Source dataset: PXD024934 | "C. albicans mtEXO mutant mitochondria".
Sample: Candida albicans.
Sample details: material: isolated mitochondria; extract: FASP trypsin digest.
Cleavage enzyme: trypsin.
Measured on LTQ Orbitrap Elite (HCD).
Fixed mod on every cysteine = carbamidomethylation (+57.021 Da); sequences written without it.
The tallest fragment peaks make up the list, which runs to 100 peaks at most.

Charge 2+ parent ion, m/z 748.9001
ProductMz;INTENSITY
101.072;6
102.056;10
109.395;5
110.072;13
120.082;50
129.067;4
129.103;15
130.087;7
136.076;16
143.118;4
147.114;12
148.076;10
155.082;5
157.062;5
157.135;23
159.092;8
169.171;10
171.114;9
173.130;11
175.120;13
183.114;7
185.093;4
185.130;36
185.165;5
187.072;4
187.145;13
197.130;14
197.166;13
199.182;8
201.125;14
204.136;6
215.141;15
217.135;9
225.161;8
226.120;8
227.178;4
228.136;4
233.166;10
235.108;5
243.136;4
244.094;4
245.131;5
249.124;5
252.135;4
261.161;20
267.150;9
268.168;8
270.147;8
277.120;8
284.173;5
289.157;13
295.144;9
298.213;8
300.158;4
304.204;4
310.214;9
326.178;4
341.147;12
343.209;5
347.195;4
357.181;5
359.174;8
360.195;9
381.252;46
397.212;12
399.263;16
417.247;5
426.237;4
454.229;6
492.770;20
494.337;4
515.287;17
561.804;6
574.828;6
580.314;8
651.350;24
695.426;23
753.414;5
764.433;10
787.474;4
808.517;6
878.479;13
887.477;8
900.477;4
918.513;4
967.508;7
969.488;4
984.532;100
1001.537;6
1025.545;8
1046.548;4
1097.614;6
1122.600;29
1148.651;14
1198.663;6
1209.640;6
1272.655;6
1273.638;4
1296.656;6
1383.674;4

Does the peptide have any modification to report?
The answer is no.

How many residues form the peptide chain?
13 amino acid residues.

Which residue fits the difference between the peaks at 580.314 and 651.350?
A difference of 71.036 is observed; it matches alanine (A), residue mass 71.037.

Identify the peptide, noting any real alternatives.
LSSSPFNIAYLER
Match probability: 90%

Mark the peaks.
- y(1), 175.120
- y(3), 417.247
- y(4), 580.314
- y(5), 651.350
- y(6), 764.433
- y(7), 878.479
- y(8), 1025.545
- y(9), 1122.600
- y(9)²⁺, 561.804
- y(10), 1209.640
- y(11), 1296.656
- b(2), 201.125
- b(2)-H2O, 183.114
- b(3)-H2O, 270.147
- b(4)-H2O, 357.181
- b(5)-H2O, 454.229
- a(2), 173.130
- PFN internal, 359.174
- imm(E), 102.056
- imm(F), 120.082
- imm(Y), 136.076

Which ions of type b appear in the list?
b2.

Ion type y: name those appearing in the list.
y1, y3, y4, y5, y6, y7, y8, y9, y10 and y11.

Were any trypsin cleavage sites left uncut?
No missed cleavages.

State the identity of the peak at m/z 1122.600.
The signal at m/z 1122.600 corresponds to y(9), namely the last 9 residues (PFNIAYLER), charge 1+.